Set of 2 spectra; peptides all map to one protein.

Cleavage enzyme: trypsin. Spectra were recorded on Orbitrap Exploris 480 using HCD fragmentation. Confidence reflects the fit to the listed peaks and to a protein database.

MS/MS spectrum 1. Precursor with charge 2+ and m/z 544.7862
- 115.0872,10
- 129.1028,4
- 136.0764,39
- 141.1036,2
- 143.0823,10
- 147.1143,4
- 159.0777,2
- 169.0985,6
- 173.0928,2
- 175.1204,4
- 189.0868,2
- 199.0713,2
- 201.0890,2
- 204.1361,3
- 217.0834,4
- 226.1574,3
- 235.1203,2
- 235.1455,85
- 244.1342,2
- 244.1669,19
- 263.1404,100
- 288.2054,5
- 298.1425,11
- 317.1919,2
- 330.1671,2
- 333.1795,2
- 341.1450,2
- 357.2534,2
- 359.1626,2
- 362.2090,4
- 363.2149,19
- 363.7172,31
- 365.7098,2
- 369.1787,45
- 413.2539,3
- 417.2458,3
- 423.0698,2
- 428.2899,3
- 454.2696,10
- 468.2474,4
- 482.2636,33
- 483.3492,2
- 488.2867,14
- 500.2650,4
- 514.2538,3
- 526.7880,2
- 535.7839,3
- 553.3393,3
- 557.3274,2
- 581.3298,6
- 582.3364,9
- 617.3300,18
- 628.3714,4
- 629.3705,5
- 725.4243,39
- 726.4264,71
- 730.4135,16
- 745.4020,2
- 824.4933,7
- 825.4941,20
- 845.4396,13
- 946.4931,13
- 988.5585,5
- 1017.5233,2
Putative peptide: AATDLEAELR, probability 0.99
Assigned peaks:
- 115.0872,10 (a2)
- 129.1028,4 (?)
- 136.0764,39 (?)
- 141.1036,2 (?)
- 143.0823,10 (b2)
- 147.1143,4 (?)
- 159.0777,2 (?)
- 169.0985,6 (?)
- 173.0928,2 (?)
- 175.1204,4 (y1)
- 189.0868,2 (?)
- 199.0713,2 (?)
- 201.0890,2 (?)
- 204.1361,3 (?)
- 217.0834,4 (?)
- 226.1574,3 (?)
- 235.1203,2 (?)
- 235.1455,85 (?)
- 244.1342,2 (b3)
- 244.1669,19 (?)
- 263.1404,100 (?)
- 288.2054,5 (y2)
- 298.1425,11 (?)
- 317.1919,2 (?)
- 330.1671,2 (?)
- 333.1795,2 (?)
- 341.1450,2 (b4-18)
- 357.2534,2 (?)
- 359.1626,2 (b4)
- 362.2090,4 (?)
- 363.2149,19 (?)
- 363.7172,31 (?)
- 365.7098,2 (y6^2+)
- 369.1787,45 (?)
- 413.2539,3 (?)
- 417.2458,3 (y3)
- 423.0698,2 (?)
- 428.2899,3 (?)
- 454.2696,10 (?)
- 468.2474,4 (?)
- 482.2636,33 (?)
- 483.3492,2 (?)
- 488.2867,14 (y4)
- 500.2650,4 (y9-18^2+)
- 514.2538,3 (?)
- 526.7880,2 (?)
- 535.7839,3 (prec-18^2+)
- 553.3393,3 (?)
- 557.3274,2 (?)
- 581.3298,6 (?)
- 582.3364,9 (?)
- 617.3300,18 (y5)
- 628.3714,4 (?)
- 629.3705,5 (?)
- 725.4243,39 (?)
- 726.4264,71 (?)
- 730.4135,16 (y6)
- 745.4020,2 (?)
- 824.4933,7 (?)
- 825.4941,20 (?)
- 845.4396,13 (y7)
- 946.4931,13 (y8)
- 988.5585,5 (?)
- 1017.5233,2 (y9)
Probable co-eluting peptide: VYVPAEAIPK/2 at m/z 543.82, with 147.1143: y1; 244.1669: y2; 263.1404: b2; 357.2534: y3; 362.2090: b3; 428.2899: y4; 628.3714: y6; 725.4243: y7; 824.4933: y8

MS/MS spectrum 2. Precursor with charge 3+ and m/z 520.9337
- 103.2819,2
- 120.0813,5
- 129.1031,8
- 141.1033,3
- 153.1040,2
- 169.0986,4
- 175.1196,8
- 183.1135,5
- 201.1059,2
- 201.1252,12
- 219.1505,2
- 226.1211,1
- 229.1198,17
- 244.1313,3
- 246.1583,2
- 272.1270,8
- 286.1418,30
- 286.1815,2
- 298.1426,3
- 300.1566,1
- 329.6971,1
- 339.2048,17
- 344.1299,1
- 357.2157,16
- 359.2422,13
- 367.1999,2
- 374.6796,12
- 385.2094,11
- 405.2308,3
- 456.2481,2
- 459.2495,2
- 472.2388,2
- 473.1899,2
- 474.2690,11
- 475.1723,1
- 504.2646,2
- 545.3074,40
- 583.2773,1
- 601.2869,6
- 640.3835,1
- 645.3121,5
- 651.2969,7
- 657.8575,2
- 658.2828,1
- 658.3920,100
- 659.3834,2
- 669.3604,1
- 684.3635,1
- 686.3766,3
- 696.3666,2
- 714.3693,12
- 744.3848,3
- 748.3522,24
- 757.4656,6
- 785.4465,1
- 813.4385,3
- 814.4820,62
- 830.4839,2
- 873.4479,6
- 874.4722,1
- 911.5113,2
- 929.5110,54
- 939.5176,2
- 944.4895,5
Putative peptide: KLDDELVPMDMVR, probability 0.98
Assigned peaks:
- 103.2819,2 (?)
- 120.0813,5 (?)
- 129.1031,8 (?)
- 141.1033,3 (?)
- 153.1040,2 (?)
- 169.0986,4 (?)
- 175.1196,8 (y1)
- 183.1135,5 (?)
- 201.1059,2 (?)
- 201.1252,12 (?)
- 219.1505,2 (?)
- 226.1211,1 (?)
- 229.1198,17 (?)
- 244.1313,3 (?)
- 246.1583,2 (?)
- 272.1270,8 (?)
- 286.1418,30 (?)
- 286.1815,2 (?)
- 298.1426,3 (?)
- 300.1566,1 (?)
- 329.6971,1 (?)
- 339.2048,17 (b3-18)
- 344.1299,1 (?)
- 357.2157,16 (b3)
- 359.2422,13 (?)
- 367.1999,2 (?)
- 374.6796,12 (y6^2+)
- 385.2094,11 (?)
- 405.2308,3 (y3)
- 456.2481,2 (?)
- 459.2495,2 (?)
- 472.2388,2 (b4)
- 473.1899,2 (?)
- 474.2690,11 (?)
- 475.1723,1 (?)
- 504.2646,2 (?)
- 545.3074,40 (?)
- 583.2773,1 (b5-18)
- 601.2869,6 (b5)
- 640.3835,1 (?)
- 645.3121,5 (?)
- 651.2969,7 (y5)
- 657.8575,2 (?)
- 658.2828,1 (?)
- 658.3920,100 (?)
- 659.3834,2 (?)
- 669.3604,1 (?)
- 684.3635,1 (?)
- 686.3766,3 (a6)
- 696.3666,2 (b6-18)
- 714.3693,12 (b6)
- 744.3848,3 (?)
- 748.3522,24 (y6)
- 757.4656,6 (?)
- 785.4465,1 (a7)
- 813.4385,3 (b7)
- 814.4820,62 (?)
- 830.4839,2 (?)
- 873.4479,6 (?)
- 874.4722,1 (?)
- 911.5113,2 (?)
- 929.5110,54 (?)
- 939.5176,2 (?)
- 944.4895,5 (?)
Probable co-eluting peptide: IDGVLADLAR/2 at m/z 521.80, with 229.1198: b2; 246.1583: y2; 286.1418: b3; 359.2422: y3; 385.2094: b4; 474.2690: y4; 545.3074: y5; 658.3920: y6; 684.3635: b7; 757.4656: y7; 814.4820: y8; 929.5110: y9

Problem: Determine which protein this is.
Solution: Acetyl-coenzyme A carboxylase carboxyl transferase subunits beta/alpha (C3Y92_14705, A0A4P6HMF1, Solidesulfovibrio carbinolicus).

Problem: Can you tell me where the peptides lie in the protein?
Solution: KLDDELVPMDMVR (68-80), AATDLEAELR (417-426).

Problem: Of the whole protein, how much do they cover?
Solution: Residue count: 23 covered of 748 total (3%).